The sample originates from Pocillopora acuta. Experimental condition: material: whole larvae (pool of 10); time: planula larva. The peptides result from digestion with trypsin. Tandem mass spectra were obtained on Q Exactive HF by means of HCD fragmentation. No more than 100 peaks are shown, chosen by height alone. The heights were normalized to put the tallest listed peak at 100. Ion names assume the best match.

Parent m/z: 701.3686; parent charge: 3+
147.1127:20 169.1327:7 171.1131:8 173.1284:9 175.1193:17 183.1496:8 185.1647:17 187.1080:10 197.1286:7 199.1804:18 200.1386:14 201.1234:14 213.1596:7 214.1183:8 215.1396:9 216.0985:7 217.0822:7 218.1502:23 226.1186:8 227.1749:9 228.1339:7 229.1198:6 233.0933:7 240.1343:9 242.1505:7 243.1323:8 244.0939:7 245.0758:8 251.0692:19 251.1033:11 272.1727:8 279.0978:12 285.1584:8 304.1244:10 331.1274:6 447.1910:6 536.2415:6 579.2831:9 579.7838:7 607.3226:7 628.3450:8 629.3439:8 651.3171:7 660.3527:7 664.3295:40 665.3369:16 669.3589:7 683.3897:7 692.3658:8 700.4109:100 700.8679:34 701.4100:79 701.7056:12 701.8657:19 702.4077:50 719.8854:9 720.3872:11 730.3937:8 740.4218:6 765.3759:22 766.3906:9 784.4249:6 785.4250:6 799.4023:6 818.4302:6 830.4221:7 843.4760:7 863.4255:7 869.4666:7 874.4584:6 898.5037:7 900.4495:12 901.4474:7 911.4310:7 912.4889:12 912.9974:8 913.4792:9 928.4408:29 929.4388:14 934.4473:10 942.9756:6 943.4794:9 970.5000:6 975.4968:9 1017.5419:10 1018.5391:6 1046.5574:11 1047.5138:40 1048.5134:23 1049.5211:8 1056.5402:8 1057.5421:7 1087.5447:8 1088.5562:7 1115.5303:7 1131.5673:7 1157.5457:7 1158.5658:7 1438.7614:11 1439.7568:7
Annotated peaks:
147.11 → y(1)
218.15 → y(2)
765.38 → y(7)
928.44 → y(8)
1056.54 → y(9)
912.49 → y(17)(2+)
279.10 → b(2)
536.24 → b(5)
664.33 → b(6)
874.46 → b(8)
975.50 → b(9)
1046.56 → b(10)
669.36 → b(12)(2+)
1438.76 → b(13)
719.89 → b(13)(2+)
200.14 → y(2)-H2O
201.12 → y(2)-NH3
911.43 → y(8)-NH3
660.35 → b(12)-H2O(2+)
934.45 → b(17)-NH3(2+)
251.10 → a(2)
447.19 → internal-PFSD
665.34 → b(6) 13C
720.39 → b(13)(2+) 13C
913.00 → y(17)(2+) 13C
929.44 → y(8) 13C
1057.54 → y(9) 13C
1439.76 → b(13) 13C
Putative peptide: YDSGLKPLTAKYTPFSDAK (90%)
Mods: none
Chemical formula: C97H148N22O30
Theoretical neutral mass: 2101.0732 Da
Precursor mass error: +5.1 ppm
Intensity explained: 29%
Neutral mass: 2101.084 Da